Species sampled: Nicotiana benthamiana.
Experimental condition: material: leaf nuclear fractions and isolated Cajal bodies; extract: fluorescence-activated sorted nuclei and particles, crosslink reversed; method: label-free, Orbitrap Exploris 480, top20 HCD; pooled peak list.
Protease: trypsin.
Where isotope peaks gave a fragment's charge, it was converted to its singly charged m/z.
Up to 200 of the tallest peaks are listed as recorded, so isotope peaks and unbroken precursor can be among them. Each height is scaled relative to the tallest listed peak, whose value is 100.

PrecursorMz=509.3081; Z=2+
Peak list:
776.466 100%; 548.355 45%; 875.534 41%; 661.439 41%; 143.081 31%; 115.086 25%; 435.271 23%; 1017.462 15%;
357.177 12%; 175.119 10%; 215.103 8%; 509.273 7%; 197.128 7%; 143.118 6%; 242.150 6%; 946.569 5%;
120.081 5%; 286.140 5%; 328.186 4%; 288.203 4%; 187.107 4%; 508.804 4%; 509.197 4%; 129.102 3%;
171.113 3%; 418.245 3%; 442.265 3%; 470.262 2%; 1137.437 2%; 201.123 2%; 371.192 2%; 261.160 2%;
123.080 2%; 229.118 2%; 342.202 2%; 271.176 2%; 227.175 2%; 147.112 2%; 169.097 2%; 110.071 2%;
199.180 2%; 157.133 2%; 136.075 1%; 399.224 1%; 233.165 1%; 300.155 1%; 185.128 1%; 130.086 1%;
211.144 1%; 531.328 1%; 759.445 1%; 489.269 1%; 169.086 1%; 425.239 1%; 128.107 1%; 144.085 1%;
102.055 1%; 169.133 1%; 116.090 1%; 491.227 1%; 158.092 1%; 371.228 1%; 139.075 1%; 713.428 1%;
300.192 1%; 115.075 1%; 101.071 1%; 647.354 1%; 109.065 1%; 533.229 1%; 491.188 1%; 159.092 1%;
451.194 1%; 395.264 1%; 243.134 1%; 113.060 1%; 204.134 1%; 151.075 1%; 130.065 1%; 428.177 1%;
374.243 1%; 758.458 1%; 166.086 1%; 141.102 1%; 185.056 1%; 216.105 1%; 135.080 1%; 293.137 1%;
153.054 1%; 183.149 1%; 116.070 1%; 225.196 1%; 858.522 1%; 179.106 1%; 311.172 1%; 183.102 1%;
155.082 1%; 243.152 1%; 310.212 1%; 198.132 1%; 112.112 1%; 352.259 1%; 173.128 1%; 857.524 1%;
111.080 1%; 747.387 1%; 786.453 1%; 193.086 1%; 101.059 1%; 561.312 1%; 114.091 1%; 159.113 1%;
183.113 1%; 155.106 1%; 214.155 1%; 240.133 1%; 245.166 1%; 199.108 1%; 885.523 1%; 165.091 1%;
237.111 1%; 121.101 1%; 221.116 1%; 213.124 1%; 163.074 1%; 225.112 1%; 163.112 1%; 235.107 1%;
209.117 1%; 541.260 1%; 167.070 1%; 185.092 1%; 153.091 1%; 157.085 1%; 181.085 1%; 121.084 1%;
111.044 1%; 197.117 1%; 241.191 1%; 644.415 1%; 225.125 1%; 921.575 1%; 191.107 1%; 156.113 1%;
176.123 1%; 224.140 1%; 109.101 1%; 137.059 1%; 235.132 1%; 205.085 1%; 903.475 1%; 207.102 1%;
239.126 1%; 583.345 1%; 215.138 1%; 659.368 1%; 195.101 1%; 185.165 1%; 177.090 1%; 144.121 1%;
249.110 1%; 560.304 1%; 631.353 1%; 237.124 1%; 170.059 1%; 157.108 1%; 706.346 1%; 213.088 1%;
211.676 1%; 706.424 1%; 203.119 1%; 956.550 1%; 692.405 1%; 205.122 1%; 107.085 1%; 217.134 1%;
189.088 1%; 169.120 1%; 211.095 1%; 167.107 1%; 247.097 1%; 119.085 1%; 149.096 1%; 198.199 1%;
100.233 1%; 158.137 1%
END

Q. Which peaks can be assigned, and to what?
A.
m/z 175.119: y1 +R
m/z 288.203: y2 +L
m/z 435.271: y3 +F
m/z 548.355: y4 +L
m/z 661.439: y5 +I
m/z 776.466: y6 +D
m/z 875.534: y7 +V
m/z 946.569: y8 +A
m/z 143.081: b2 +AA
m/z 242.150: b3 +V
m/z 357.177: b4 +D
m/z 470.262: b5 +I
m/z 583.345: b6 +L
m/z 157.108: y1-H2O
m/z 158.092: y1-NH3
m/z 271.176: y2-NH3
m/z 418.245: y3-NH3
m/z 531.328: y4-NH3
m/z 644.415: y5-NH3
m/z 758.458: y6-H2O
m/z 759.445: y6-NH3
m/z 857.524: y7-H2O
m/z 224.140: b3-H2O
m/z 115.086: a2
m/z 214.155: a3
m/z 442.265: a5
m/z 143.118: AV-CO internal
m/z 171.113: AV internal
m/z 187.107: VD-CO internal
m/z 199.180: IL-CO internal
m/z 201.123: DI-CO internal
m/z 215.103: VD internal
m/z 227.175: IL internal
m/z 229.118: DI internal
m/z 233.165: LF-CO internal
m/z 261.160: LF internal
m/z 286.140: AVD internal
m/z 328.186: VDI internal
m/z 342.202: DIL internal
m/z 374.243: ILF internal
m/z 399.224: AVDI internal
m/z 489.269: DILF internal
m/z 120.081: F immonium
m/z 116.090: a2 isotope
m/z 121.084: F immonium isotope
m/z 144.085: b2 isotope
m/z 144.121: AV-CO internal isotope
m/z 176.123: y1 isotope
m/z 216.105: VD internal isotope
m/z 243.152: b3 isotope

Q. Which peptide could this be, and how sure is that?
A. AAVDILFLR
Est. probability: 99%

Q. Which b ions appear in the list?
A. b2, b3, b4, b5 and b6.

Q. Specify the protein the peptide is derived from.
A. E3 ubiquitin-protein ligase HOS1 (LOC104217582, A0A1U7VW42, Nicotiana sylvestris), residues 390 to 398; number of other genes with the same peptide: 5.

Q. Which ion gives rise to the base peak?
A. mz=776.466; ion=y6; description=the last 6 residues (DILFLR), charge 1+